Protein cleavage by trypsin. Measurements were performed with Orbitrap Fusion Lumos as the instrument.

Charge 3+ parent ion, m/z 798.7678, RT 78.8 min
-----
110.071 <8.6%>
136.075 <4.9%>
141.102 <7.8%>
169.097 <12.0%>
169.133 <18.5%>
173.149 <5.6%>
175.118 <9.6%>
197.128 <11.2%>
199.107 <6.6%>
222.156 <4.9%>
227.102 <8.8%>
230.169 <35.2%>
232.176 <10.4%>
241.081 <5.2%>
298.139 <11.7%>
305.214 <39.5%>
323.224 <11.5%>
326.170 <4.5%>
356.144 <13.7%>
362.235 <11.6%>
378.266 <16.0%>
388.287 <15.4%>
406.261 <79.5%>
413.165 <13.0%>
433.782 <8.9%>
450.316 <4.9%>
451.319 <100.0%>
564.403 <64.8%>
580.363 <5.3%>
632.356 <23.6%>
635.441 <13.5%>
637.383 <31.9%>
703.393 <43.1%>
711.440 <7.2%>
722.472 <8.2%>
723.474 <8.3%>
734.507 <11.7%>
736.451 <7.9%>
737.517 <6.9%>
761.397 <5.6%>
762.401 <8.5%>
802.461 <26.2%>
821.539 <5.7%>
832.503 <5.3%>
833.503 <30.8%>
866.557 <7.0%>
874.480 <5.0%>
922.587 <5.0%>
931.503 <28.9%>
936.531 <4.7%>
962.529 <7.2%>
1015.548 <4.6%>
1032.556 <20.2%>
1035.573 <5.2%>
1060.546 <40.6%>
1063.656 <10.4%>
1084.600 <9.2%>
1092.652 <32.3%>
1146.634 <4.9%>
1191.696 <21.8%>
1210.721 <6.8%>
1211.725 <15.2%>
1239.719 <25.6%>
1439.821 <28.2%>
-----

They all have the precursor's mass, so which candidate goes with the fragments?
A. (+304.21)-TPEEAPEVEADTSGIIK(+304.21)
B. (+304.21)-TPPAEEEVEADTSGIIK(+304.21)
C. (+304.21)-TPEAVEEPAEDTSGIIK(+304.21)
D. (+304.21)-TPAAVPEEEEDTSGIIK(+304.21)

Option C: (+304.21)-TPEAVEEPAEDTSGIIK(+304.21). b and y ions matched to peaks: 8 for A, 6 for B, 11 for C and 6 for D.

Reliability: 0.99
Fragment annotation:
141.102: int(PA-CO)
169.097: int(PA)
199.107: int(PE-CO)
227.102: int(PE)
298.139: int(PEA)
305.214: intact tag
356.144: int(EEP)
378.266: a(1)+
406.261: b(1)+
413.165: int(PAED)
451.319: y(1)+
564.403: y(2)+
632.356: b(3)+
703.393: b(4)+
734.507: y(4)+
802.461: b(5)+
821.539: y(5)+
922.587: y(6)+
931.503: b(6)+
1060.546: b(7)+
Probable co-eluting peptide: (+304.21)-TPEELSAIK(+304.21) [z=2] - y(3)+ 635.441, y(4)+ 722.472, b(4)+ 761.397, b(5)+ 874.480, b(7)+ 1032.556